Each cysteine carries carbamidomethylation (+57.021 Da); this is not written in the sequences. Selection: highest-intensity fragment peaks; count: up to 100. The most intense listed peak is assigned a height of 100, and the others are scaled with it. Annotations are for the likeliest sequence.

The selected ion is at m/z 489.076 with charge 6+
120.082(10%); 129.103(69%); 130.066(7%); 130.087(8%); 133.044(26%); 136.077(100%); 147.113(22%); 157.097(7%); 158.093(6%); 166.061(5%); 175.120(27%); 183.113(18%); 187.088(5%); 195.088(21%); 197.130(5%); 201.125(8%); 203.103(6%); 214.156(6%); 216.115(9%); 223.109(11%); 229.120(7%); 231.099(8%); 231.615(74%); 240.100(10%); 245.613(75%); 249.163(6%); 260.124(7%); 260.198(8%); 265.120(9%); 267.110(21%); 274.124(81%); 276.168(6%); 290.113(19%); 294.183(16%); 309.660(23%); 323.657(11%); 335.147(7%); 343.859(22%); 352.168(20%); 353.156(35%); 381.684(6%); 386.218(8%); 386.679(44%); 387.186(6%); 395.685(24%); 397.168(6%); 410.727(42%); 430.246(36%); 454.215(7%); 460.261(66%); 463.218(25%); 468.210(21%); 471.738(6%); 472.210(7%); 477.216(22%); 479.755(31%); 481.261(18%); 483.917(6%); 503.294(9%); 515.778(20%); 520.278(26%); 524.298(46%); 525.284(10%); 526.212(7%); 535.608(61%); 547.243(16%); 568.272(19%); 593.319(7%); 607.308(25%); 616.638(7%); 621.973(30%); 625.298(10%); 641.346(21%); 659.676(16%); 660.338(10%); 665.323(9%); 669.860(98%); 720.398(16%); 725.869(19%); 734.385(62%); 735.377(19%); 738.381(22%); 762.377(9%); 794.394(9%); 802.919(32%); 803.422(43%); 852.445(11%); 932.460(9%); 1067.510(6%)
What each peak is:
* 120.082 = immonium F
* 129.103 = int(GV-CO)
* 133.044 = immonium C(cam)
* 136.077 = immonium Y
* 157.097 = int(GV)
* 158.093 = y1-NH3
* 175.120 = y1
* 195.088 = b2
* 245.613 = b5^2
* 265.120 = b6-H2O^2
* 267.110 = int(HE)
* 274.124 = b6^2
* 323.657 = b7^2
* 335.147 = b4-H2O
* 352.168 = b8^2
* 353.156 = b4
* 386.679 = b9-H2O^2
* 395.685 = b9^2
* 397.168 = int(CVH)
* 410.727 = y7^2
* 430.246 = y4
* 460.261 = y8^2
* 468.210 = b10-H2O^2
* 472.210 = b5-H2O
* 477.216 = b10^2
* 515.778 = y9-NH3^2
* 524.298 = y9^2
* 526.212 = int(CVHE)
* 535.608 = y14^3
* 547.243 = b6
* 621.973 = y16^3
* 641.346 = y11^2
* 659.676 = y17^3
* 669.860 = y12^2
* 725.869 = y13-NH3^2
* 734.385 = y13^2
* 794.394 = y14-NH3^2
* 802.919 = y14^2
* 803.422 = y7-NH3
* 852.445 = y15^2
* 932.460 = y16^2
Candidates:
* HGTGHGVGSYLCVHEGPHQVSFRPSAR (99%)
Calculated mass: 2928.3950 Da | Matched intensity: 67% | Backbone bonds with an ion: 19 of 26 | Observed mass: 2928.412 Da

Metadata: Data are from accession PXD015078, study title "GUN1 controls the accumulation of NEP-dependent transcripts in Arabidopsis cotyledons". Organism of origin: Arabidopsis thaliana. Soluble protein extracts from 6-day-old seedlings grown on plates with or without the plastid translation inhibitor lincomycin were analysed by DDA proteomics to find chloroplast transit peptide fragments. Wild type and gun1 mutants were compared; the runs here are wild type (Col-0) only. Sample conditions: strain: Col-0; genotype: wild type; material: seedlings (cotyledons); treatment: lincomycin; time: 6 days after sowing; extract: soluble protein fraction. The protease used was trypsin. Instrument: Q Exactive.